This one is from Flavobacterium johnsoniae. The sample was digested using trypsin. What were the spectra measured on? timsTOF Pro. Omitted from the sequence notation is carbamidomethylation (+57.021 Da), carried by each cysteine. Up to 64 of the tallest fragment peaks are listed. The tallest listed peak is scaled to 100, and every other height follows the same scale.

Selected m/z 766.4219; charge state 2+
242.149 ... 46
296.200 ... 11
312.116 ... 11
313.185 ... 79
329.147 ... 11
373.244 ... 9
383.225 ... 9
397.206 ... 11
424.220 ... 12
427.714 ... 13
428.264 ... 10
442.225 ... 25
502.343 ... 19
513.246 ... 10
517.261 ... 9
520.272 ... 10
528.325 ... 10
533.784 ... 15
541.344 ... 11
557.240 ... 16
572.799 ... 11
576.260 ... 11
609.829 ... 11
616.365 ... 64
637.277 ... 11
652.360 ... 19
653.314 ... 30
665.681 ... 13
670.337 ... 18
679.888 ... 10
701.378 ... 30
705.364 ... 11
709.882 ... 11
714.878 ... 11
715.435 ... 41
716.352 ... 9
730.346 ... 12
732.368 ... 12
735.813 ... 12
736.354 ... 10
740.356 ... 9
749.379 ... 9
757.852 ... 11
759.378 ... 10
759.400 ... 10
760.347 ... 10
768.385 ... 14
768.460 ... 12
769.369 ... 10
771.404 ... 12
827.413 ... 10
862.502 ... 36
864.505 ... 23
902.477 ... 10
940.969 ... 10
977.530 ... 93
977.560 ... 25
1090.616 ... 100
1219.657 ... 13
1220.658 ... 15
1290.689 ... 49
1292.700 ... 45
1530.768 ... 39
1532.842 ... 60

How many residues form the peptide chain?
It has 13 residues.

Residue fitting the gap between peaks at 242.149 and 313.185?
The interval measures 71.036 and matches alanine (A), residue mass 71.037.

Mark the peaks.
b2 242.149; b3 313.185; int QAE 329.147; b4-H2O 424.220; b4 442.225; y5 616.365; b6-NH3 653.314; b6 670.337; y12 2+ 709.882; y6 715.435; y7 862.502; y8 977.530; y9 1090.616; y10 1219.657; y10 iso1 1220.658; y11 1290.689

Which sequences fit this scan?
#1 LQAELDFVDIQLK (firm)

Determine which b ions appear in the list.
b2, b3, b4 and b6.

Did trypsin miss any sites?
No, none.